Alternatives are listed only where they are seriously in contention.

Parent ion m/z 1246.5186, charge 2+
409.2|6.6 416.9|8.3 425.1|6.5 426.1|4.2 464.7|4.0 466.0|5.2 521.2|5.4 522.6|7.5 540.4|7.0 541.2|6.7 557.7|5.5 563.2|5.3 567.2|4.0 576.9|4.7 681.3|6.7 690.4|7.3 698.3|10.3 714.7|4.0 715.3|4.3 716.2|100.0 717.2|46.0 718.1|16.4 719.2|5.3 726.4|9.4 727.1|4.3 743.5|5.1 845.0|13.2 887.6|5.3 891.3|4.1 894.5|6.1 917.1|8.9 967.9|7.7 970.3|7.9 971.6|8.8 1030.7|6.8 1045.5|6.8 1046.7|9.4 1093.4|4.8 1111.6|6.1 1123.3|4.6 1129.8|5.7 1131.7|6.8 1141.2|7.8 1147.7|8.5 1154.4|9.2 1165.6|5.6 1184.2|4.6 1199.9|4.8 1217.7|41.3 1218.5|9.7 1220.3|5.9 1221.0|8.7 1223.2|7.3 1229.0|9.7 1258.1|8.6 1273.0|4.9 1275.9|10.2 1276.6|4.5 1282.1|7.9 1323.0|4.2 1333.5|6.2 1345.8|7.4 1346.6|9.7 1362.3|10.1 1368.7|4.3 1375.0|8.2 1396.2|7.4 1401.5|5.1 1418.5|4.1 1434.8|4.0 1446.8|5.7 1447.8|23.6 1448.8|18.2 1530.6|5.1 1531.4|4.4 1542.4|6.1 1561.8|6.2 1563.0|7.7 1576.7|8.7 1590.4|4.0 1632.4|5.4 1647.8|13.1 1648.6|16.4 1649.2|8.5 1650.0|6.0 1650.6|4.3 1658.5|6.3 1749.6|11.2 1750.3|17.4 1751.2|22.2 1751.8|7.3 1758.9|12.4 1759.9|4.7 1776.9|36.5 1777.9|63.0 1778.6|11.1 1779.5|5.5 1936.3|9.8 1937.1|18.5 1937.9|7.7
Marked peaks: {"540.4": "b5-NH3", "698.3": "y7-H2O", "716.2": "y7", "717.2": "y7 isotope", "726.4": "b6-NH3", "743.5": "b6", "1045.5": "y10", "1046.7": "b9", "1129.8": "b10-H2O", "1147.7": "b10", "1217.7": "y12", "1218.5": "y12 isotope", "1275.9": "b11", "1345.8": "y13", "1446.8": "y14", "1447.8": "b13", "1448.8": "b13 isotope", "1561.8": "y15", "1576.7": "b14", "1647.8": "b15", "1648.6": "y16", "1749.6": "y17", "1758.9": "b16-H2O", "1776.9": "b16"}
Likeliest peptide: DNLTLWTSDTQGDEAEPQEGGDN
Assignment confidence: very high, 99%
Modified residues: none | Monoisotopic mass: 2491.0259 Da | Bond coverage: 10 of 22 | Protein: 14-3-3 protein zeta (14-3-3zeta, P29310) | Organism: Drosophila melanogaster | Measured neutral mass: 2491.023 Da

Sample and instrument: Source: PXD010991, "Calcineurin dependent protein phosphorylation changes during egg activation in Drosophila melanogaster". Species sampled: Drosophila melanogaster. Conditions of this sample: material: mature oocytes and activated unfertilized eggs (mixed in TMT set); extract: global proteome (high-pH reversed-phase fractions combined); mixed conditions: control and calcineurin-perturbed germline, oocyte and activated egg. Proteolytic enzyme: trypsin. MS/MS acquired on Orbitrap Fusion. MS2 resolution: low (0.5 m/z tolerance).